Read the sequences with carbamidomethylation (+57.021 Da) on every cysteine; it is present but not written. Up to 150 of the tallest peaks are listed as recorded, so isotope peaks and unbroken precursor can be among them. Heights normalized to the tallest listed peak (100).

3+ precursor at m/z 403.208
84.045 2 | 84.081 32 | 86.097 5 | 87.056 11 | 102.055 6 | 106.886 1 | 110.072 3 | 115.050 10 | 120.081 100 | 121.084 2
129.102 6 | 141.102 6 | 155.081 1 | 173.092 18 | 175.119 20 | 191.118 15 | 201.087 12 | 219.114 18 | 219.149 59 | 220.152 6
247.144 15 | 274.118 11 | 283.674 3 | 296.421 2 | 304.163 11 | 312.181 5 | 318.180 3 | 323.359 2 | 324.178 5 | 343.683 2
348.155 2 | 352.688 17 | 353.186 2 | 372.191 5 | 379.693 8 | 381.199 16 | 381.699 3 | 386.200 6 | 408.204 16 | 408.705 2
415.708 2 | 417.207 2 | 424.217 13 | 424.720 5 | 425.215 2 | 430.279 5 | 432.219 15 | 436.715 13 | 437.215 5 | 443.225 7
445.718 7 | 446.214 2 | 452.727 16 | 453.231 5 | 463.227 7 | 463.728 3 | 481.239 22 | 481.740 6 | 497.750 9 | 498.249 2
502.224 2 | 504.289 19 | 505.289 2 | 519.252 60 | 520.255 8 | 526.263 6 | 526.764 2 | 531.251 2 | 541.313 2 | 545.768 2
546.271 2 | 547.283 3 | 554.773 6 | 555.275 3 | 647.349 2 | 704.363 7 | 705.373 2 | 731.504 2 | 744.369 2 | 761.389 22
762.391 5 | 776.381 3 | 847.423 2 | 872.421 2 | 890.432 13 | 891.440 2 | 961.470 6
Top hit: VFAEK(gg)SQER
ID confidence: almost certain, 99%
Molecular formula: C51H82N16O18; Intensity explained: 69%; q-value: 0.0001; From protein: Phosphoinositide 3-kinase adapter protein 1 (Pik3ap1, Q9EQ32); Location: 557-565; Protein's organism: Mus musculus; Measured neutral mass: 1206.602 Da
Peak identities:
Imm-F 120.081
y4 519.252
a2 219.149
y5 761.389
y7(2+) 481.239
y1 175.119
internal AE-CO 173.092
internal FA 219.114
b7(2+) 452.727
y5(2+) 381.199
b2 247.144
internal FA-CO 191.118
y3 432.219
y6 890.432
y6-H2O(2+) 436.715
internal AE 201.087
y2 304.163
y4 13C 520.255
b6-H2O(2+) 379.693
y6(2+) 445.718
internal AEK(gg) 443.225
y7(2+) 13C 481.740
y7 961.470
a2 13C 220.152
y8(2+) 554.773
Imm-E 102.055
y5 13C 762.391
y6-H2O(2+) 13C 437.215
y5-H2O(2+) 372.191
b7(2+) 13C 453.231
y8(2+) 13C 555.275
b3 318.180
y5(2+) 13C 381.699
Imm-F 13C 121.084
internal FAE 348.155
Imm-E-H2O 84.045
y6-H2O 872.421
y8-H2O(2+) 545.768
y6 13C 891.440
internal AEK(gg)-H2O 425.215
y4-NH3 502.224
y5-NH3 744.369
y8-H2O(2+) 13C 546.271

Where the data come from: The sample comes from Mus musculus. Sample details: material: macrophages; treatment: interleukin-4; extract: K-ε-GG ubiquitin remnant peptide enrichment. The digest was prepared with trypsin. Peptides were fragmented with HCD and the spectra were recorded on Q Exactive.